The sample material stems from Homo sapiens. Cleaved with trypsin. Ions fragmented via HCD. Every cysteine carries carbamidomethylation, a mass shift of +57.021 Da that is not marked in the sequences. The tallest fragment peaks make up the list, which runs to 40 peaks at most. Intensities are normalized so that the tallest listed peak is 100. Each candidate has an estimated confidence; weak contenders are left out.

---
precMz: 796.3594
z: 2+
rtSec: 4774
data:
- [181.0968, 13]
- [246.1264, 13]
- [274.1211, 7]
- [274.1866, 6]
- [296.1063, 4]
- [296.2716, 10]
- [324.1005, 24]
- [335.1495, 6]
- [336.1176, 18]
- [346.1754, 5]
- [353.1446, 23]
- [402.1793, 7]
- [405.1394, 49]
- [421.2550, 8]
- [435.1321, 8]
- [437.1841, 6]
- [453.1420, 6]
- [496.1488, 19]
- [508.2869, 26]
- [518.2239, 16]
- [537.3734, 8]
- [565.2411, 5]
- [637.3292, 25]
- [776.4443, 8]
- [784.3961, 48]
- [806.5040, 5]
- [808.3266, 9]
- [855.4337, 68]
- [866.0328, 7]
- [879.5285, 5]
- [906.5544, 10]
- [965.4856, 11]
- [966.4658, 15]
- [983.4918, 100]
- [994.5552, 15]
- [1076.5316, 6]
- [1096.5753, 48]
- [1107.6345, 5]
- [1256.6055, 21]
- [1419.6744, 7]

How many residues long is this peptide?
12 residues.

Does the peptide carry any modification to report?
Yes, carbamylation on the N-terminus.

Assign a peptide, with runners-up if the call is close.
* (+43.01)-EYCIQAFESFVR	near certain

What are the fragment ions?
274.19 y2; 421.26 y3; 508.29 y4; 637.33 y5; 784.40 y6; 855.43 y7; 983.49 y8; 1096.58 y9; 1256.61 y10; 1419.67 y11; 336.12 b2; 496.15 b3; 808.33 b6; 965.49 y8-H2O; 966.47 y8-NH3; 246.13 internal CI-CO; 274.12 internal CI; 296.11 internal YC-CO; 324.10 internal YC; 402.18 internal CIQ; 437.18 internal YCI; 565.24 internal YCIQ

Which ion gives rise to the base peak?
Assignment for m/z 983.4918: y8, i.e. the last 8 residues (QAFESFVR), charge 1+.

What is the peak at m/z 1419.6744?
The ion y11 gives the peak at m/z 1419.6744; it corresponds to the last 11 residues (YCIQAFESFVR), charge 1+.

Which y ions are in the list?
y2, y3, y4, y5, y6, y7, y8, y9, y10 and y11.